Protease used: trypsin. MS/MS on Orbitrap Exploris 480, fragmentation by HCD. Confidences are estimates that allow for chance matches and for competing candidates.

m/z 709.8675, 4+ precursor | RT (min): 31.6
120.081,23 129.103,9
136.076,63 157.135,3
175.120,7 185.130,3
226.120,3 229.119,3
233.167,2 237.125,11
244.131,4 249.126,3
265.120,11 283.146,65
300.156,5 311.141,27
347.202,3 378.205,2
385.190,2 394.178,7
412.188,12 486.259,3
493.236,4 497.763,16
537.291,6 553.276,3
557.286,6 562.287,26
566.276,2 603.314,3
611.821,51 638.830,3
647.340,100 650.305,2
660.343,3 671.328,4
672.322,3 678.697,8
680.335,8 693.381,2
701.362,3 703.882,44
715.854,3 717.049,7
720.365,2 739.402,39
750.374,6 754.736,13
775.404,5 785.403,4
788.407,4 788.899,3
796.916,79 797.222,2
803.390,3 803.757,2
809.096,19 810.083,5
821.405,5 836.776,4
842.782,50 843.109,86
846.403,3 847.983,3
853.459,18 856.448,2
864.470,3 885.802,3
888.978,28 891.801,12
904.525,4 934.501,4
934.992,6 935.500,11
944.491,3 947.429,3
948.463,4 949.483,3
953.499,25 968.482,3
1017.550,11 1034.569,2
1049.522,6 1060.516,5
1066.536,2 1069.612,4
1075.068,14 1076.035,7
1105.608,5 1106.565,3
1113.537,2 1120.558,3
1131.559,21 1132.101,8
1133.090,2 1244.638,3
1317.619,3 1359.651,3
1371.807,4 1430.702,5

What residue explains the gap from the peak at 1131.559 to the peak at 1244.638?
gap=113.079; residue=leucine or isoleucine (L/I); residue mass=113.084

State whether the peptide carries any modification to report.
No, nothing to report.

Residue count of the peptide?
The peptide has 24 residues.

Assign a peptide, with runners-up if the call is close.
{"YFTYLDKEAIDALAVETAERPHQR": "very high, 99%"}

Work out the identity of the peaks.
* 175.120 = y1
* 537.291 = y4
* 347.202 = y5++
* 497.763 = y8++
* 562.287 = y9++
* 611.821 = y10++
* 647.340 = y11++
* 703.882 = y12++
* 739.402 = y13++
* 796.916 = y14++
* 853.459 = y15++
* 888.978 = y16++
* 953.499 = y17++
* 1017.550 = y18++
* 678.697 = y18+++
* 1075.068 = y19++
* 717.049 = y19+++
* 754.736 = y20+++
* 809.096 = y21+++
* 842.782 = y22+++
* 891.801 = y23+++
* 311.141 = b2
* 412.188 = b3
* 1060.516 = b8
* 1131.559 = b9
* 566.276 = b9++
* 1244.638 = b10
* 1359.651 = b11
* 680.335 = b11++
* 1430.702 = b12
* 715.854 = b12++
* 553.276 = y9-H2O++
* 603.314 = y10-NH3++
* 638.830 = y11-NH3++
* 788.407 = y14-NH3++
* 944.491 = y17-H2O++
* 1066.536 = y19-NH3++
* 394.178 = b3-H2O
* 1113.537 = b9-H2O
* 671.328 = b11-H2O++
* 283.146 = a2
* 157.135 = internal AI-CO
* 185.130 = internal AI
* 229.119 = internal LD
* 237.125 = internal TY-CO
* 244.131 = internal DK
* 249.126 = internal FT
* 265.120 = internal TY
* 300.156 = internal AID
* 378.205 = internal TYL
* 486.259 = internal LDKE
* 493.236 = internal TYLD
* 120.081 = imm(F)
* 136.076 = imm(Y)

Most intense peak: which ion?
m/z 647.340 = y11++; the last 11 residues (AVETAERPHQR), charge 2+.